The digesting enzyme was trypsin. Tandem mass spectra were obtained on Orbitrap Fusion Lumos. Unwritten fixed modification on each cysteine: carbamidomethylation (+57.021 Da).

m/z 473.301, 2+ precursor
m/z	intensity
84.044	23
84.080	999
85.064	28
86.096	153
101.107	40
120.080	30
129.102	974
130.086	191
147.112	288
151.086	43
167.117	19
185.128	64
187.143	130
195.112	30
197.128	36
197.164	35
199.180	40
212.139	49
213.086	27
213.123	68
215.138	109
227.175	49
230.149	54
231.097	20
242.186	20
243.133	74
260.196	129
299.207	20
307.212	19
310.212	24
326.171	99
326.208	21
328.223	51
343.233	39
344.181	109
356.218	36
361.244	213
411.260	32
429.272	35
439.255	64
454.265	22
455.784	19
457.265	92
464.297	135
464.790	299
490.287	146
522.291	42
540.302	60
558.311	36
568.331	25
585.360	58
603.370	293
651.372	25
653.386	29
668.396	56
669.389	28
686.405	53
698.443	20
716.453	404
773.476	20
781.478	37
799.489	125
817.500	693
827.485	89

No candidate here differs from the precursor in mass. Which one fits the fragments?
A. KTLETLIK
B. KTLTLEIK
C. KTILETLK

Answer: C
Matched fragment ions of the b and y series: 9 for A, 9 for B and 12 for C.

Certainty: 0.99
Fragment matches: imm K-17 84.080, y1-18 129.102, y7 817.500, y6 716.453, prec-17^2+ 464.790, y5 603.370, y1 147.112, y3 361.244, y1-17 130.086, imm L/I 86.096, y4 490.287, prec-18^2+ 464.297, internal TI-28 187.143, y2 260.196, b7 799.489, internal TI 215.138, internal LET 344.181, internal LET-18 326.171, internal TILE 457.265, internal LE 243.133, b2-17 213.123, b5 585.360, b6-18 668.396, b2 230.149, b6 686.405, internal TIL 328.223, internal IL 227.175, b2-18 212.139, a1 101.107, internal IL-28 199.180, b3 343.233, b7-18 781.478, internal ILE 356.218, internal TI-18 197.128, internal ET-18 213.086, b5-17 568.331, internal TIL-18 310.212, imm E-18 84.044, b3-17 326.208, internal ET 231.097, y2-18 242.186, y6-18 698.443